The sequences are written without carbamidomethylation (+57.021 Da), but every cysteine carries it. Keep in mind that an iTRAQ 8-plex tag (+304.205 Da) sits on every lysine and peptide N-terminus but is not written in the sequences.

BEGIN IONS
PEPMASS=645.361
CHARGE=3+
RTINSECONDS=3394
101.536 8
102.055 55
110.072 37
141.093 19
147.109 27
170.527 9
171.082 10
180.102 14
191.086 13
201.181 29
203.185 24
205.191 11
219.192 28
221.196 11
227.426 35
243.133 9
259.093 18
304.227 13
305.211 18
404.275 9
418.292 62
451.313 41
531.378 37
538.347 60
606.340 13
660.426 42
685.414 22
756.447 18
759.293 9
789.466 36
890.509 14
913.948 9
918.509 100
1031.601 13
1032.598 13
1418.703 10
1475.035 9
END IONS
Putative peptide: LLEEEIM(+15.99)AFSK, 0.99
Mods: oxidation on M7; Elemental formula: C73[13C]14H144N18[15N]2O26S; Calculated mass: 1933.0692 Da; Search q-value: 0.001; Species: Capra hircus
What each peak is: 102.055 E immonium; 243.133 int(LE); 259.093 int(EE); 305.211 intact tag; 418.292 b1+; 451.313 y1+; 531.378 b2+; 538.347 y2+; 660.426 b3+; 685.414 y3+; 756.447 y4+; 789.466 b4+; 890.509 a5+; 918.509 b5+; 1031.601 b6+; 1032.598 b6+ iso1

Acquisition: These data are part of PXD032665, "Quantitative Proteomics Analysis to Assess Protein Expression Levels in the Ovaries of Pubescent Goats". Sample species: Capra hircus. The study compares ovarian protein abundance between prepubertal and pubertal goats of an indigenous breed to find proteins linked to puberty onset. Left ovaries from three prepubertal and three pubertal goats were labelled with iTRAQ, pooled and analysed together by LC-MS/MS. Sample conditions: strain: Anhui white goat; material: ovary; itraq mix: prepubertal and pubertal ovaries. Peptides were generated by digestion with trypsin. Recorded on Q Exactive HF.